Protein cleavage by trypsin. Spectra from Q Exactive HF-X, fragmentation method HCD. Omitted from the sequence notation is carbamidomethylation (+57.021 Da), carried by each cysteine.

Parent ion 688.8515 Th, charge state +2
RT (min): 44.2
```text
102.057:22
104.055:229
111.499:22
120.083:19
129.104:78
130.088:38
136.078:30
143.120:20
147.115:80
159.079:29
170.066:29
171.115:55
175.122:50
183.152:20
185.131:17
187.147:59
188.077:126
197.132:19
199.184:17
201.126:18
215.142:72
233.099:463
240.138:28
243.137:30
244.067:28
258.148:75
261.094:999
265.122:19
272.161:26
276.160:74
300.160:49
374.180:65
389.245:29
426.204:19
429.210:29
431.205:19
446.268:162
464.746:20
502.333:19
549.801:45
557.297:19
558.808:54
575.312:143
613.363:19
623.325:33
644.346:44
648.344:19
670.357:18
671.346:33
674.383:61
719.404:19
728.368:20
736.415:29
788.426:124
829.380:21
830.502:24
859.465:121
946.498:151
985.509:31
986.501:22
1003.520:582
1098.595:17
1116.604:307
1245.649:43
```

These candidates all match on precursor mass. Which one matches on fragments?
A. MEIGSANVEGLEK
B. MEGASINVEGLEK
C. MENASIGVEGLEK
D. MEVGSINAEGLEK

Pick A, MEIGSANVEGLEK.

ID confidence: 99%
Peak identities:
102.057: E immonium
104.055: M immonium
129.104: y(1)-H2O
130.088: y(1)-NH3
143.120: internal-IG-CO
147.115: y(1)
159.079: internal-SA
171.115: internal-IG
215.142: internal-EI-CO
233.099: a(2)
243.137: internal-EI
258.148: y(2)-H2O
261.094: b(2)
276.160: y(2)
300.160: internal-EIG
374.180: b(3)
389.245: y(3)
431.205: b(4)
446.268: y(4)
464.746: y(9)-H2O 2+
549.801: y(11)-H2O 2+
557.297: y(5)-H2O
558.808: y(11) 2+
575.312: y(5)
623.325: y(12) 2+
674.383: y(6)
788.426: y(7)
859.465: y(8)
946.498: y(9)
985.509: y(10)-H2O
986.501: y(10)-NH3
1003.520: y(10)
1098.595: y(11)-H2O
1116.604: y(11)
1245.649: y(12)